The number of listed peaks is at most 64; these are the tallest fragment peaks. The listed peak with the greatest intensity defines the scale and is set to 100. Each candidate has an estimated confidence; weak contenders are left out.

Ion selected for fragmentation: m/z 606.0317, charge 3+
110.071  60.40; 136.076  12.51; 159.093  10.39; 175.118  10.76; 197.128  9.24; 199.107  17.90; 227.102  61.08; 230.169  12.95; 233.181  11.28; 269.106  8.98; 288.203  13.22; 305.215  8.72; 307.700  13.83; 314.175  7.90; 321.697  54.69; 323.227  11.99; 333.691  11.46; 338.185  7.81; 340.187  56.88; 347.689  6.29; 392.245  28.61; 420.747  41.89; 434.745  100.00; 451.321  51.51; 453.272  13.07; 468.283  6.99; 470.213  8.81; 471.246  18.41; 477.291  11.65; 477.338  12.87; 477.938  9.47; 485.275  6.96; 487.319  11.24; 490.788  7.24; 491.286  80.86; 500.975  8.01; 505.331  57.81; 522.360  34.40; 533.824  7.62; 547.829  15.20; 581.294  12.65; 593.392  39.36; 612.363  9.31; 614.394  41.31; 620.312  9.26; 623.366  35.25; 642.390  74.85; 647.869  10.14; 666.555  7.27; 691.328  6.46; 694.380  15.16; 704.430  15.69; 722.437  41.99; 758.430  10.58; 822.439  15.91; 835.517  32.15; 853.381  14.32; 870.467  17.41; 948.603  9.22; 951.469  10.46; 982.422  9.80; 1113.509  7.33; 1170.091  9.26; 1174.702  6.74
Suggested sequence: [TMTpro]-SLHPELLEAAK[TMTpro] (99%)
Modified residues: a TMTpro tag on the N-terminus and a TMTpro tag on K11; Formula: C70[13C]14H140N16[15N]4O23; Calculated monoisotopic mass: 1815.0751 Da; Explained intensity: 67%; Taxon: Homo sapiens; Measured neutral mass: 1815.073 Da; Termini: one end was not made by the enzyme; Order not shown by the fragments: P4-E5
Fragment ions: 434.745 [b(5)++]; 491.286 [b(6)++]; 642.390 [b(3)]; 227.102 [int PE]; 110.071 [imm. H]; 505.331 [b(2)]; 340.187 [int PEL]; 321.697 [b(3)++]; 451.321 [y(1)]; 722.437 [y(4)]; 614.394 [a(3)]; 593.392 [y(3)]; 522.360 [y(2)]; 835.517 [y(5)]; 392.245 [b(1)]; 199.107 [int PE-CO]; 704.430 [y(4)-H2O]; 547.829 [b(7)++]; 453.272 [int PELL]; 477.338 [a(2)]; 487.319 [b(2)-H2O]; 647.869 [b(9)++]; 948.603 [y(6)]; 305.215 [cleaved tag]; 1174.702 [y(8)]

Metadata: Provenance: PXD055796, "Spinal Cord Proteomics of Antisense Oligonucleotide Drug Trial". The biological material was derived from Homo sapiens. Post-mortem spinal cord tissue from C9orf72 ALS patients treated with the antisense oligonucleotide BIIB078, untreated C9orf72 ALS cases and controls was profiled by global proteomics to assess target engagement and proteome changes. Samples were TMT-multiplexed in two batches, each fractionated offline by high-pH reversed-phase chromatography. The sample was digested using trypsin. Mass spectrometer: Orbitrap Astral. Fragmentation method: HCD.